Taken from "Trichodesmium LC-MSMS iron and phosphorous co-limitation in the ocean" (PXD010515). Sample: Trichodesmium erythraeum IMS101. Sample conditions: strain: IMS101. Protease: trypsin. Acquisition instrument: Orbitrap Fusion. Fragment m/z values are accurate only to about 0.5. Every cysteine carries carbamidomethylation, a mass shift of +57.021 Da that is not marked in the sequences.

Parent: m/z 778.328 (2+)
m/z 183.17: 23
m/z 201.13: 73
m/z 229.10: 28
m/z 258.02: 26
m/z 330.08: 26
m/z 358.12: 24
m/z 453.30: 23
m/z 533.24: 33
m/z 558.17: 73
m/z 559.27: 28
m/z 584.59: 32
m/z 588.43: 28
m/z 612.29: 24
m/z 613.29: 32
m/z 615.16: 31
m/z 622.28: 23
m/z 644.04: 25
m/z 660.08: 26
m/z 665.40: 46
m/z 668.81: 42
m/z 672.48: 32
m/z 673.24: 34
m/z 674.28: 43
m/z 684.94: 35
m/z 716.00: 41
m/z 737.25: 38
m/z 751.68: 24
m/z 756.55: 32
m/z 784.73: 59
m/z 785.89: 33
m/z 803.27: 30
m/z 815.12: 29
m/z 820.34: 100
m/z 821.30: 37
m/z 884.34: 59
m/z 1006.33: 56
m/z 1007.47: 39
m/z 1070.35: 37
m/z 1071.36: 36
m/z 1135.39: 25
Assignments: 201.13 [a2]; 229.10 [b2]; 330.08 [a3]; 358.12 [b3]; 622.28 [y5]; 672.48 [b5]; 737.25 [y6]; 884.34 [y7]; 1070.35 [y8]
Likeliest peptide: EVEQWFDNGM[+15.9949]ER [99%]
Modifications: oxidation on M10 | Formula: C66H94N18O24S | Calculated monoisotopic mass: 1554.6409 Da | Explained intensity: 23% | Cleavages seen: 6 of 11 | Taxon: Trichodesmium erythraeum | Observed mass: 1554.641 Da